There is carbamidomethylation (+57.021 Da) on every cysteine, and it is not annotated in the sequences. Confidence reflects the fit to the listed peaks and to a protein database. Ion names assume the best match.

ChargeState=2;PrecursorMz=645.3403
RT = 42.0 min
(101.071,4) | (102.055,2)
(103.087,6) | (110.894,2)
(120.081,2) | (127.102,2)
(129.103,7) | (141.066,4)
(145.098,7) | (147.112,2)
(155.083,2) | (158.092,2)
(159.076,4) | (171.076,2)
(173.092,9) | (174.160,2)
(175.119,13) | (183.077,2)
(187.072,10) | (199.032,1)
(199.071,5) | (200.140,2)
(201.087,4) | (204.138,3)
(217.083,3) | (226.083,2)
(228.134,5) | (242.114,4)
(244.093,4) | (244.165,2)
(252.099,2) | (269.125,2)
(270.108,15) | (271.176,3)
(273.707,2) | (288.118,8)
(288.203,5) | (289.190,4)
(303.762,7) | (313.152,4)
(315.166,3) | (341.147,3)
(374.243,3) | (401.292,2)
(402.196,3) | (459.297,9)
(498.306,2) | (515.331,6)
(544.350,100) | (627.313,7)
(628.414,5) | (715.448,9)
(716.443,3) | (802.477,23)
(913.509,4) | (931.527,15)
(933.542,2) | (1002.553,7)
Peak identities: {"immonium E": 102.06, "y1-NH3": 158.09, "a2": 159.08, "y1": 175.12, "b2": 187.07, "b3-H2O": 270.11, "y2-NH3": 271.18, "b3": 288.12, "y2": 288.20, "internal-SLN": 315.17, "b4-H2O": 341.15, "y3": 401.29, "internal-SSLN": 402.20, "y4-NH3": 498.31, "y4": 515.33, "y5": 628.41, "y6": 715.45, "y7": 802.48, "y8-H2O": 913.51, "y8": 931.53, "y9": 1002.55}
Plausible peptides:
  ADTAESSLNIIR [99%]
Modifications: none; Chemical formula: C53H92N16O21; Theoretical neutral mass: 1288.6623 Da; Precursor mass error: +2.9 ppm; Bonds covered: 10 of 11; Residues the ladder does not order: A1-D2

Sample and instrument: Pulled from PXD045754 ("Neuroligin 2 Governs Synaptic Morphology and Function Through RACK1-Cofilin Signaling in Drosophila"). Source species: Drosophila melanogaster. The sample: extract: affinity pull-down. The peptides come from proteins digested with trypsin. Data were collected with HCD fragmentation on Q Exactive.